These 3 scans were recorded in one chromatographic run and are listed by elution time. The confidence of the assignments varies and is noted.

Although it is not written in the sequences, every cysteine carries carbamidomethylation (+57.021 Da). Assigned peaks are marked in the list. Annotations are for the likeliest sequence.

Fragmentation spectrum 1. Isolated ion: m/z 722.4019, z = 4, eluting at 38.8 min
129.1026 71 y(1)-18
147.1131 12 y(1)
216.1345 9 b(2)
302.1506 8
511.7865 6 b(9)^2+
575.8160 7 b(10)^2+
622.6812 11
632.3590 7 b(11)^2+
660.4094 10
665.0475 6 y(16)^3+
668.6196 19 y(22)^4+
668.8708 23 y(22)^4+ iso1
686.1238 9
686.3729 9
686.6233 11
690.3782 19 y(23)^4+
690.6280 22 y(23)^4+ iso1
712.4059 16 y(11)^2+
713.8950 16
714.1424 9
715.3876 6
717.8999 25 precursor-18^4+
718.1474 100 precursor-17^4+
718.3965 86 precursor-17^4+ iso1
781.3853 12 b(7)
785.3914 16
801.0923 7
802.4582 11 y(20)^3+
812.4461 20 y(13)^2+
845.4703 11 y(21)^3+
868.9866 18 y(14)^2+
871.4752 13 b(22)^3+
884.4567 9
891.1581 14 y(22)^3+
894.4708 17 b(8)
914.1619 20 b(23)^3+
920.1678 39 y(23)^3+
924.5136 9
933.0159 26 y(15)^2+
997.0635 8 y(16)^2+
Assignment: KSHEAEVLKQLAEKREHEKEVLQK, almost certain

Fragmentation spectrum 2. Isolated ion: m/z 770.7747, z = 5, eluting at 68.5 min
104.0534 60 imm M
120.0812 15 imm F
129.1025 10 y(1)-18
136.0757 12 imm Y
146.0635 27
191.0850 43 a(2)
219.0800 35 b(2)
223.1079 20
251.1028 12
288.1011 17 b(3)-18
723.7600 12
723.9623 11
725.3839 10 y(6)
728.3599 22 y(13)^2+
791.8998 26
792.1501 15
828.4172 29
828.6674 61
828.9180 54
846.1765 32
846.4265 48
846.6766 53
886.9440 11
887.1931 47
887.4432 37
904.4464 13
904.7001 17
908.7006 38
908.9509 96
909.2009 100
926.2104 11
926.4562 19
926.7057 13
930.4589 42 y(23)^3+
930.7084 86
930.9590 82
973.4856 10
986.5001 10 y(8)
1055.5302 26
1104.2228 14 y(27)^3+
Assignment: MSSYAFFVQTCREEHKKKHPDASVNFSEFSKK, about even

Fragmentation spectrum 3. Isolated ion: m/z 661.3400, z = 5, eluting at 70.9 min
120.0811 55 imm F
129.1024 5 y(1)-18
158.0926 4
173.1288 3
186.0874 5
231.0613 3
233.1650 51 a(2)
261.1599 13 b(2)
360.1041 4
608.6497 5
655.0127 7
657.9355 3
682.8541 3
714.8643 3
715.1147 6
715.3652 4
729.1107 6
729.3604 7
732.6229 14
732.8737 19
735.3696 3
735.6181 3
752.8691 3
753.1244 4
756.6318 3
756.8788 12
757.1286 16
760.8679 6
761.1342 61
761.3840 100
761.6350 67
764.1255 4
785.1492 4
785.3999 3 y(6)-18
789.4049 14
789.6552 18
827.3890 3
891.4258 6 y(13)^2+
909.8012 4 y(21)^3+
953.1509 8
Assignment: FLNAENAQKFKTKFEECRKEIEEREK isolated at M+1, about even

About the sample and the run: The origin of the sample is Homo sapiens. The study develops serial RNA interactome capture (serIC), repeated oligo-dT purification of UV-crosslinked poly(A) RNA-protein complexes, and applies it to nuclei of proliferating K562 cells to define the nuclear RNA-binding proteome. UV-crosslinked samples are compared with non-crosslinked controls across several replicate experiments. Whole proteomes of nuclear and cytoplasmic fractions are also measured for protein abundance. Enzymatic digestion was performed using trypsin. Precursors were fragmented using HCD.